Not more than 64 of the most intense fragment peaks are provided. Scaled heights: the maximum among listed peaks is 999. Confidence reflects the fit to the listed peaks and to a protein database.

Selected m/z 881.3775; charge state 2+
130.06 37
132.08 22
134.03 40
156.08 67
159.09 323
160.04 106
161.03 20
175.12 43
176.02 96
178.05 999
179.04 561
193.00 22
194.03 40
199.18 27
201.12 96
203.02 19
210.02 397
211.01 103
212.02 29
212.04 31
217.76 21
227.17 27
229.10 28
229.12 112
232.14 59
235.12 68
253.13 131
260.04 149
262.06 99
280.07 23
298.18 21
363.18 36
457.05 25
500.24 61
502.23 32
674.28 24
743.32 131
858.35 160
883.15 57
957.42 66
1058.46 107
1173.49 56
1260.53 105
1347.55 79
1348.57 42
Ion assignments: 175.12 -> y1 +R, 232.14 -> y2 +G, 363.18 -> y3 +M, 500.24 -> y4 +H, 743.32 -> y6 +NE, 858.35 -> y7 +D, 957.42 -> y8 +V, 1058.46 -> y9 +T, 1173.49 -> y10 +D, 1260.53 -> y11 +S, 1347.55 -> y12 +S, 674.28 -> y12^2, 229.12 -> b2 +VE, 502.23 -> b4 +WS, 201.12 -> a2, 159.09 -> Imm-W
Candidate peptides:
* VEWSSDTVDNEHMGR - 99%
Elemental formula: C72H108N22O28S
Theoretical neutral mass: 1760.7424 Da
Error: -1.1 ppm
Intensity explained: 31%
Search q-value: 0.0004
Protein match: E3 ubiquitin-protein ligase PPP1R11 (Ppp1r11, Q8K1L5)
Location: 46-60
Neutral mass: 1760.740 Da

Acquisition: Species of origin: Mus musculus. Proteolytic enzyme: trypsin. Acquired on Q Exactive HF. Where isotope peaks gave a fragment's charge, it was converted to its singly charged m/z.